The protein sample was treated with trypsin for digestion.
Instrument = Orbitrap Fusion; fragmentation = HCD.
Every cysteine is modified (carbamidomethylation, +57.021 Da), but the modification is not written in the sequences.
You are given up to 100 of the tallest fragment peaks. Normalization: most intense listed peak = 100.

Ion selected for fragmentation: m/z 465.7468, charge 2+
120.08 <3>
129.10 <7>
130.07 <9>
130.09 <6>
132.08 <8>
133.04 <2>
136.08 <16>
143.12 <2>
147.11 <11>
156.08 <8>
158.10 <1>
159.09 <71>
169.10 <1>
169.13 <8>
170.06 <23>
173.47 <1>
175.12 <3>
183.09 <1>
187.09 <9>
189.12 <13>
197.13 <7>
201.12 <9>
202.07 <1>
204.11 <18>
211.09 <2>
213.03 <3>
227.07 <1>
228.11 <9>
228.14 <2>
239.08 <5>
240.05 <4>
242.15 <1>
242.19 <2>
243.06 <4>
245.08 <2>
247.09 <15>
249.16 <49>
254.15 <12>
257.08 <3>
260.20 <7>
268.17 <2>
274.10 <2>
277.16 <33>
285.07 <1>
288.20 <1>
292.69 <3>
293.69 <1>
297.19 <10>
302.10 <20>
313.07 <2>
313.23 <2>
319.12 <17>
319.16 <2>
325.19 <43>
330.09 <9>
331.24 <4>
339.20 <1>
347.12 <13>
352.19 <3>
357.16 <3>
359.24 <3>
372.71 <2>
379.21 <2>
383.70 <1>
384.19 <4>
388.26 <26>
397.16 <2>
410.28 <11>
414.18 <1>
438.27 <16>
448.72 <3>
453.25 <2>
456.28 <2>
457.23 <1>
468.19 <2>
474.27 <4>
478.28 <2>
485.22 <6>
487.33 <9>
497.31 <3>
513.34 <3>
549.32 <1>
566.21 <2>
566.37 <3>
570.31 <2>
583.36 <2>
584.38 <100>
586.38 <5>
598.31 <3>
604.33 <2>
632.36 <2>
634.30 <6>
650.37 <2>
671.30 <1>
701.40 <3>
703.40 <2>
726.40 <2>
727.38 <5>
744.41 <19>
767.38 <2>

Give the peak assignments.
- y1, 147.11
- y2, 260.20
- y3, 331.24
- y4, 388.26
- y5, 487.33
- y6, 584.38
- y6^2+, 292.69
- y7, 744.41
- y7^2+, 372.71
- b2, 347.12
- b6, 671.30
- y1-H2O, 129.10
- y1-NH3, 130.09
- y2-H2O, 242.19
- y3-H2O, 313.23
- y7-NH3, 727.38
- a2, 319.12
- internal-VGA, 228.14
- internal-GAI, 242.15
- internal-PVG, 254.15
- internal-PVGA, 325.19
- internal-CPV, 357.16
- internal-CPVG, 414.18
- internal-PVGAI, 438.27
- immonium C(cam), 133.04
- immonium W, 159.09

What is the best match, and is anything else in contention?
WCPVGAIK (confident, 99%)

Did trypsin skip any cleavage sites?
No.

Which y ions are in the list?
y1, y2, y3, y4, y5, y6 and y7.